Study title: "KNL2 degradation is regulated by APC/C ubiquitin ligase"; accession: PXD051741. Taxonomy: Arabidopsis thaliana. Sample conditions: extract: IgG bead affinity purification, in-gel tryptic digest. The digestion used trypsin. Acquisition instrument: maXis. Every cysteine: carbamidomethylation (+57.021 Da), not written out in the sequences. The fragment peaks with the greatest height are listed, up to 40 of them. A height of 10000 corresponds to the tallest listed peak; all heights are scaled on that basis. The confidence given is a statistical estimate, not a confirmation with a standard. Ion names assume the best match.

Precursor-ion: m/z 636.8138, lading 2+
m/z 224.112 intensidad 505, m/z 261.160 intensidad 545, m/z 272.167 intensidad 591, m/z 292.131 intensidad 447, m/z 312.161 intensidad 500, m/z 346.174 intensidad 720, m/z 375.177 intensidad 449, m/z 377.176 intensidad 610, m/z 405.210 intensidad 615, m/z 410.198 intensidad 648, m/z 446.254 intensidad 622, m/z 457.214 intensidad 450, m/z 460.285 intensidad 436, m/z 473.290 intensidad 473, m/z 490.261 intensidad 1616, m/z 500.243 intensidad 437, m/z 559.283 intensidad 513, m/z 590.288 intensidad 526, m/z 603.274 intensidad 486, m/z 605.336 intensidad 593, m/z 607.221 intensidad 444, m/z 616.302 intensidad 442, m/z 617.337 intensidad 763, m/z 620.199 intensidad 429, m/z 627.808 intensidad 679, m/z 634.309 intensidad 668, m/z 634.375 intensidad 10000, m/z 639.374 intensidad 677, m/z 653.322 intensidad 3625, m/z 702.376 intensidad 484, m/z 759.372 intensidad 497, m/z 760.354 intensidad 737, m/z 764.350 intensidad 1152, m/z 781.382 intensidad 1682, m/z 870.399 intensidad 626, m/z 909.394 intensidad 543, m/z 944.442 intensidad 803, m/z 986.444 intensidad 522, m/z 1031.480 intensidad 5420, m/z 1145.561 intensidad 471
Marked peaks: 377.18 -> y3, 405.21 -> internal-QYI, 490.26 -> y4, 603.27 -> b5-NH3, 627.81 -> precursor-H2O 2+, 653.32 -> y5, 764.35 -> y6-NH3, 781.38 -> y6, 944.44 -> y7, 1031.48 -> y8
Proposed sequence: QLSYQYISDR
Certainty: confident
Monoisotopic mass: 1271.6146 Da | Protein match: Chaperone protein ClpC1, chloroplastic (CLPC1, Q9FI56) | Protein positions: 470-479 | Measured neutral mass: 1271.613 Da | Residues the ladder does not order: Q1-L2, S8-R10